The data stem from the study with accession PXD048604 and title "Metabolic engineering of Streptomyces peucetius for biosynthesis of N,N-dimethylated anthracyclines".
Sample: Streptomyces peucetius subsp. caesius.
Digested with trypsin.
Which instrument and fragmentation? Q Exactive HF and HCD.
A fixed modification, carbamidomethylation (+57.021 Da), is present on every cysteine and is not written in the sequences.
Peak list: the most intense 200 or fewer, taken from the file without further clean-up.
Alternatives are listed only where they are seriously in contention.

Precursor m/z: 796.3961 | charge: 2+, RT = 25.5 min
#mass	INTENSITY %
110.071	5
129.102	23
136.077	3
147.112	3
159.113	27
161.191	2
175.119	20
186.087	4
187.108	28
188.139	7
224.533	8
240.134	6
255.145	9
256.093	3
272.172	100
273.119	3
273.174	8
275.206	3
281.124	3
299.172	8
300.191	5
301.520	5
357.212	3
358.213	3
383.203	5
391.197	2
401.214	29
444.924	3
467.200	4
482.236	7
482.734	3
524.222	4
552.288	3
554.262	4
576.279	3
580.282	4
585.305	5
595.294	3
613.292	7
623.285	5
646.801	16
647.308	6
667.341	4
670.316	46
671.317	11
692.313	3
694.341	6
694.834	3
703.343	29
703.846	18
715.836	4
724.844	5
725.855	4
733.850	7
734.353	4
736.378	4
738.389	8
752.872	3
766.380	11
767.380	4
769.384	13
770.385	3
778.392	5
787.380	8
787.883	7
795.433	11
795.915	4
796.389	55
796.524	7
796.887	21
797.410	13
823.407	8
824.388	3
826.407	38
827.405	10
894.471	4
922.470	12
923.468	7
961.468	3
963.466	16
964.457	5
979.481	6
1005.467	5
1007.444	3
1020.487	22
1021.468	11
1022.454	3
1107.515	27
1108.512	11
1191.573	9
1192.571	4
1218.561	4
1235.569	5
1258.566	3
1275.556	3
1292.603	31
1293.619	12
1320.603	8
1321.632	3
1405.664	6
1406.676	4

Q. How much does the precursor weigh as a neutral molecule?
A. 1590.778 Da, from (m/z − 1.00728) × 2.

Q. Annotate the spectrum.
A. 175.12 y1+ +R, 272.17 y2+ +P, 401.21 y3+ +E, 613.29 y5+ +PD, 670.32 y6+ +G, 769.38 y7+ +V, 826.41 y8+ +G, 963.47 y9+ +H, 482.24 y9++, 1020.49 y10+ +G, 1107.52 y11+ +S, 554.26 y11++, 1235.57 y12+ +Q, 1292.60 y13+ +G, 646.80 y13++, 1405.66 y14+ +I, 703.34 y14++, 752.87 y15++ +V, 187.11 b2+ +SV, 300.19 b3+ +I, 357.21 b4+ +G, 766.38 b8+, 823.41 b9+ +G, 922.47 b10+ +V, 979.48 b11+ +G, 1191.57 b13+ +PD, 1320.60 b14+ +E, 255.15 y2-NH3+, 383.20 y3-H2O+, 1218.56 y12-NH3+, 1275.56 y13-NH3+, 694.34 y14-H2O++, 694.83 y14-NH3++, 159.11 a2+, 738.39 a8+, 787.38 parent-H2O++, 796.39 parent++, 186.09 internal GQ, 273.12 internal GQS, 299.17 internal IGQ, 110.07 Imm-H, 273.17 y2+ isotope, 482.73 y9++ isotope, 647.31 y13++ isotope, 671.32 y6+ isotope, 703.85 y14++ isotope, 767.38 b8+ isotope, 770.39 y7+ isotope, 787.88 parent-H2O++ isotope, 796.89 parent++ isotope, 827.41 y8+ isotope, 923.47 b10+ isotope, 1108.51 y11+ isotope, 1192.57 b13+ isotope, 1406.68 y14+ isotope

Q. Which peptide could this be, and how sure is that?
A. SVIGQSGHGVGPDEPR 99%